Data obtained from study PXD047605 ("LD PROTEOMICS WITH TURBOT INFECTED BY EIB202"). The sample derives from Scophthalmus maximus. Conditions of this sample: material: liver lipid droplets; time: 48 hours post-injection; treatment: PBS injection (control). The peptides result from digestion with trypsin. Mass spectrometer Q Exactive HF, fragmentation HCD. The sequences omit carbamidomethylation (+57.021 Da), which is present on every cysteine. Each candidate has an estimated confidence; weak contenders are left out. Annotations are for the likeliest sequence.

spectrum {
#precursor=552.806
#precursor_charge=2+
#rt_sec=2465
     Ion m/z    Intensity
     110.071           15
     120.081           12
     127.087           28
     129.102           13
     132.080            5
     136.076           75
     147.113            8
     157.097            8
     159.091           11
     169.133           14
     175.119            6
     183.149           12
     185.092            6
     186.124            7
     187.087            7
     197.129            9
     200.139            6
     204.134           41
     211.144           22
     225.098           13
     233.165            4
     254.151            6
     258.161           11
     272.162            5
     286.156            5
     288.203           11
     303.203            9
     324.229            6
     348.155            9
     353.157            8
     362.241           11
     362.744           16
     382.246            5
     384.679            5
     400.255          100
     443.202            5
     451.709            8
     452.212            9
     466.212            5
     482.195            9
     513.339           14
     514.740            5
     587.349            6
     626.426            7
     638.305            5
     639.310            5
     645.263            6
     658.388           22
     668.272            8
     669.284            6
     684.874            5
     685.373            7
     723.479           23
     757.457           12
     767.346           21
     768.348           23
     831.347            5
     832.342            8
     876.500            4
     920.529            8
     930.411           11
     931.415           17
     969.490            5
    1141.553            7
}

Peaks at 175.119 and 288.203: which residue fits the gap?
The separation is 113.084, consistent with leucine or isoleucine (L/I) at residue mass 113.084.

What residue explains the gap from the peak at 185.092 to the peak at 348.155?
The gap is 163.063, which matches tyrosine (Y), residue mass 163.063.

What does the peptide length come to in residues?
The peptide is 10 residues long.

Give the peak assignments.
{"175.119": "y1", "288.203": "y2", "587.349": "y5", "658.388": "y6", "757.457": "y7", "185.092": "b2", "348.155": "b3", "157.097": "a2", "136.076": "imm(Y)"}

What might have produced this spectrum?
* SPYVAALDLR | confident
Likely interfering peptide: VWSHQEYPLIPVGK [z=3] - y1 147.113, y2 204.134, b2 286.156, y3 303.203, y4 400.255, y5 513.339, y6 626.426, b5 638.305, y7 723.479, b6 767.346, b7 930.411